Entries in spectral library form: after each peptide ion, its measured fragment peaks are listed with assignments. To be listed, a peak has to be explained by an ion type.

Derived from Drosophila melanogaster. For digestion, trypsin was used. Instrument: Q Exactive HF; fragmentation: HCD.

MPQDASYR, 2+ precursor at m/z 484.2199
[70.066, 100] <immonium P>
[418.700, 85] <y7^2>
[104.053, 84] <immonium M>
[611.279, 54] <y5>
[739.337, 47] <y6>
[496.251, 37] <y4>
[836.388, 33] <y7>
[226.118, 22] <PQ internal>
[410.185, 19] <y7-NH3^2>
[722.309, 18] <y6-NH3>
[201.105, 13] <a2>
[175.119, 13] <y1>
[101.071, 13] <immonium Q>
[84.045, 11] <immonium Q-NH3>
[341.144, 9] <PQD internal>
[425.214, 9] <y3>
[198.124, 8] <PQ-CO internal>
[338.181, 4] <y2>
Est. probability: 99%